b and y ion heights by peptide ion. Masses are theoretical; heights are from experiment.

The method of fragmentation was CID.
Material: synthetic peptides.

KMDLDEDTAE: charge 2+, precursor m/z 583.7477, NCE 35
• (219.098,16) "y2"
• (260.143,2) "b2"
• (320.145,4) "y3"
• (375.170,4) "b3"
• (435.172,9) "y4"
• (474.703,6) "b8^2"
• (488.254,18) "b4"
• (510.221,20) "b9^2"
• (564.215,7) "y5"
• (603.281,11) "b5"
• (679.242,11) "y6"
• (732.323,20) "b6"
• (792.326,5) "y7"
• (847.350,12) "b7"
• (907.353,4) "y8"
• (948.398,50) "b8"
• (1019.435,100) "b9"
• (1038.393,2) "y9"

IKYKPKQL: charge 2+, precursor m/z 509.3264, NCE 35
• (242.186,31) "b2"
• (243.158,9) "y4^2"
• (260.160,6) "y2"
• (379.750,4) "b6^2"
• (388.255,3) "y3"
• (405.250,10) "b3"
• (443.779,48) "b7^2"
• (452.784,50) "y7^2"
• (485.308,30) "y4"
• (533.345,12) "b4"
• (613.403,12) "y5"
• (758.492,25) "b6"
• (776.466,100) "y6"
• (904.561,2) "y7"

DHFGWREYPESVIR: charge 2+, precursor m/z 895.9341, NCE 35
• (474.303,6) "y4"
• (700.399,2) "y6"
• (769.891,2) "y12^2"
• (838.421,100) "y13^2"
• (863.462,6) "y7"
• (992.505,2) "y8"
• (1091.469,2) "b8"
• (1317.565,4) "b10"
• (1616.749,2) "b13"

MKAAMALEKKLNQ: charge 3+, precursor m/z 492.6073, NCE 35
• (147.076,3) "y1"
• (260.143,7) "b2"
• (261.119,2) "y2"
• (315.700,2) "y5^2"
• (331.180,2) "b3"
• (374.203,2) "y3"
• (380.222,1) "y6^2"
• (436.764,2) "y7^2"
• (472.282,11) "y8^2"
• (487.762,4) "b9^2"
• (502.298,1) "y4"
• (533.257,1) "b5"
• (537.802,4) "y9^2"
• (551.809,2) "b10^2"
• (573.321,17) "y10^2"
• (604.295,3) "b6"
• (608.351,100) "b11^2"
• (630.393,5) "y5"
• (665.373,21) "b12^2"
• (672.887,24) "y12^2"
• (717.379,1) "b7"
• (759.436,3) "y6"

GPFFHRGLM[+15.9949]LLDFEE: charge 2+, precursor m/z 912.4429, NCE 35
• (277.103,3) "y2"
• (424.171,4) "y3"
• (530.263,9) "b9^2"
• (539.198,3) "y4"
• (586.277,19) "b5"
• (643.347,19) "b11^2"
• (652.282,6) "y5"
• (688.337,4) "y11^2"
• (700.861,99) "b12^2"
• (742.378,33) "b6"
• (761.872,10) "y12^2"
• (765.367,13) "y6"
• (774.395,50) "b13^2"
• (799.400,6) "b7"
• (835.406,3) "y13^2"
• (838.916,100) "b14^2"
• (1059.519,14) "b9"
• (1082.507,1) "y9"
• (1172.603,13) "b10"
• (1238.609,11) "y10"
• (1285.687,19) "b11"
• (1375.667,7) "y11"
• (1400.714,10) "b12"
• (1522.736,4) "y12"

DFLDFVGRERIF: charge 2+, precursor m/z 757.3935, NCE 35
• (263.103,2) "b2"
• (376.187,2) "b3"
• (435.271,5) "y3"
• (438.756,5) "y7^2"
• (491.214,2) "b4"
• (512.290,54) "y8^2"
• (564.314,5) "y4"
• (569.804,3) "y9^2"
• (618.312,21) "b10^2"
• (626.346,6) "y10^2"
• (638.282,3) "b5"
• (674.854,17) "b11^2"
• (699.880,100) "y11^2"
• (720.415,2) "y5"
• (737.350,2) "b6"
• (876.505,2) "y7"
• (950.473,2) "b8"
• (1023.573,1) "y8"
• (1079.516,5) "b9"

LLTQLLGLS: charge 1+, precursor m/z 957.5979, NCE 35
• (456.282,2) "b4"
• (502.324,1) "y5"
• (569.366,7) "b5"
• (630.382,1) "y6"
• (682.450,19) "b6"
• (731.430,2) "y7"
• (739.471,27) "b7"
• (844.514,3) "y8"
• (852.555,100) "b8"

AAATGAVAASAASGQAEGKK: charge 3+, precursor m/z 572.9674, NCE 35
• (214.119,2) "b3"
• (315.166,4) "b4"
• (517.267,1) "y11^2"
• (542.293,1) "b7"
• (552.786,8) "y12^2"
• (588.304,4) "y13^2"
• (637.839,7) "y14^2"
• (673.357,5) "y15^2"
• (701.868,26) "y16^2"
• (752.392,39) "y17^2"
• (787.910,100) "y18^2"
• (823.429,3) "y19^2"

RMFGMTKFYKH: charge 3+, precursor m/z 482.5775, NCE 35
• (156.077,20) "y1"
• (297.655,3) "y4^2"
• (412.227,3) "y6^2"
• (447.235,3) "y3"
• (492.239,3) "b4"
• (500.249,3) "b8^2"
• (579.792,4) "y9^2"
• (581.780,7) "b9^2"
• (594.303,9) "y4"
• (623.279,7) "b5"
• (645.828,100) "b10^2"
• (722.398,1) "y5"
• (724.327,9) "b6"
• (852.422,6) "b7"
• (999.490,4) "b8"
• (1162.554,4) "b9"

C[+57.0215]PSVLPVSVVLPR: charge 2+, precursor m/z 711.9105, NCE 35
• (258.091,3) "b2"
• (272.172,5) "y2"
• (345.123,4) "b3"
• (385.256,4) "y3"
• (433.777,5) "y8^2"
• (444.191,7) "b4"
• (484.324,4) "y4"
• (490.319,3) "y9^2"
• (539.853,6) "y10^2"
• (557.275,24) "b5"
• (583.393,3) "y5"
• (631.895,2) "y12^2"
• (654.328,1) "b6"
• (670.425,7) "y6"
• (753.396,2) "b7"
• (769.493,2) "y7"
• (840.428,1) "b8"
• (866.546,100) "y8"
• (939.497,1) "b9"
• (979.630,44) "y9"
• (1038.565,2) "b10"
• (1078.698,5) "y10"
• (1151.649,3) "b11"
• (1165.730,5) "y11"

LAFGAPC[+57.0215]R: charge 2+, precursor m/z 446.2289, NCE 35
• (175.119,1) "y1"
• (185.128,23) "b2"
• (332.197,10) "b3"
• (354.168,100) "y6^2"
• (389.218,8) "b4"
• (432.202,65) "y3"
• (460.255,22) "b5"
• (503.239,12) "y4"
• (560.261,36) "y5"
• (707.329,56) "y6"
• (717.339,1) "b7"
• (778.366,4) "y7"

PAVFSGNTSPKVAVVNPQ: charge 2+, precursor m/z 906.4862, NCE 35
• (268.166,1) "b3"
• (358.172,16) "y3"
• (415.234,2) "b4"
• (457.241,3) "y4"
• (502.266,2) "b5"
• (556.309,3) "y5"
• (559.287,1) "b6"
• (627.346,3) "y6"
• (628.835,2) "b13^2"
• (673.330,3) "b7"
• (678.370,3) "b14^2"
• (726.414,5) "y7"
• (727.904,5) "b15^2"
• (772.907,1) "y15^2"
• (774.378,7) "b8"
• (784.925,18) "b16^2"
• (822.441,1) "y16^2"
• (833.452,10) "b17^2"
• (854.509,2) "y8"
• (861.410,10) "b9"
• (951.562,22) "y9"
• (1038.594,14) "y10"
• (1086.558,3) "b11"
• (1139.642,7) "y11"
• (1185.626,12) "b12"
• (1253.685,4) "y12"
• (1256.663,12) "b13"
• (1310.706,8) "y13"
• (1355.732,25) "b14"
• (1397.738,8) "y14"
• (1454.800,60) "b15"
• (1544.807,5) "y15"
• (1568.843,100) "b16"

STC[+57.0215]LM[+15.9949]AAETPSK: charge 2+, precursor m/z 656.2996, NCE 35
• (234.145,6) "y2"
• (331.198,84) "y3"
• (349.118,9) "b3"
• (425.702,1) "y8^2"
• (432.245,100) "y4"
• (462.202,11) "b4"
• (482.244,2) "y9^2"
• (561.288,36) "y5"
• (562.260,81) "y10^2"
• (609.237,19) "b5"
• (612.784,5) "y11^2"
• (632.325,34) "y6"
• (680.274,11) "b6"
• (703.362,41) "y7"
• (751.311,18) "b7"
• (850.398,49) "y8"
• (880.354,61) "b8"
• (963.482,53) "y9"
• (981.402,62) "b9"
• (1078.454,3) "b10"
• (1123.512,15) "y10"
• (1165.486,5) "b11"

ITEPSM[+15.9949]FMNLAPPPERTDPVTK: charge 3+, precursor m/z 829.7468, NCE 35
• (444.282,12) "y4"
• (521.780,2) "y9^2"
• (559.309,1) "y5"
• (570.306,5) "y10^2"
• (618.833,63) "y11^2"
• (654.351,15) "y12^2"
• (675.302,3) "b6"
• (710.893,4) "y13^2"
• (767.915,6) "y14^2"
• (816.457,2) "y7"
• (822.370,1) "b7"
• (833.435,2) "y15^2"
• (906.969,9) "y16^2"
• (914.442,2) "b16^2"
• (953.411,2) "b8"
• (964.966,2) "b17^2"
• (980.487,5) "y17^2"
• (1022.479,6) "b18^2"
• (1024.003,3) "y18^2"
• (1042.553,3) "y9"
• (1067.454,2) "b9"
• (1071.006,2) "b19^2"
• (1072.529,100) "y19^2"
• (1120.540,2) "b20^2"
• (1137.051,30) "y20^2"
• (1139.605,2) "y10"
• (1171.064,2) "b21^2"
• (1180.538,2) "b10"
• (1187.574,7) "y21^2"
• (1236.658,4) "y11"
• (1251.575,8) "b11"